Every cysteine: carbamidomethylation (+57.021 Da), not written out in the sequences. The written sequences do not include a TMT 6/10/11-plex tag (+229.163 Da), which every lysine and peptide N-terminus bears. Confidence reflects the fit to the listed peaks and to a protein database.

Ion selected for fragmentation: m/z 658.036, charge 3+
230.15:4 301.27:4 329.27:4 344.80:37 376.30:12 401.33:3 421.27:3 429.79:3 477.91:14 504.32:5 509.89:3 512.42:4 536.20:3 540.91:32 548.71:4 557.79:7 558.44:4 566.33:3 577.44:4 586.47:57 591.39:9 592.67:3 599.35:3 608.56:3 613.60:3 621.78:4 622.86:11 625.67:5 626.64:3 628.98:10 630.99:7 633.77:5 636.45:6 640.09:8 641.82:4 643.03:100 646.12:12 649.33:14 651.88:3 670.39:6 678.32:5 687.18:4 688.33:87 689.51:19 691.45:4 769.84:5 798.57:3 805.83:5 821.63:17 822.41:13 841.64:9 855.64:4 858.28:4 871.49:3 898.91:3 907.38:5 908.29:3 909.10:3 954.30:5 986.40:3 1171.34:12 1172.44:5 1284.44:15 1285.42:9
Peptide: AGPGSLELCGLPSQK (prob. 99%)
Modifications: only the fixed ones
Molecular formula: C80[13C]8H148N20[15N]2O26S
Theoretical neutral mass: 1971.0865 Da
Matched intensity: 64%
Bonds covered: 12 of 14
From protein: Ribosomal RNA processing protein 1 homolog B (RRP1B, Q14684)
Protein positions: 575-589
Organism: Homo sapiens
Precursor neutral mass: 1971.086 Da
Order not fixed by the main ion series: G2-G4
Marked peaks:
ion	m/z
b11^2+	643.03
y4	688.33
b10^2+	586.47
y4^2+	344.80
y4 iso1	689.51
b11	1284.44
b8^2+	477.91
y1	376.30
b10	1171.34
y3	591.39
b7 or y6-NH3	841.64
b11 iso1	1285.42
y9^2+	630.99
y4-H2O	670.39
y2	504.32
b10 iso1	1172.44
b1	301.27
b4	512.42
b12^2+	691.45
b5	599.35
y5^2+	401.33
y8^2+	566.33
y7^2+	509.89
y6^2+	429.79

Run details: Sample source (organism): Homo sapiens. Conditions of this sample: run type: fraction series; material: hiPSC-derived pancreatic endocrine cells and adult pancreatic islets (mixed in TMT pool); extract: basic pH reversed-phase peptide fraction. For digestion, trypsin was used. The instrument in this experiment was Orbitrap Fusion; ions were fragmented by CID. Fragments were measured at unit resolution, so match them within 0.5 m/z.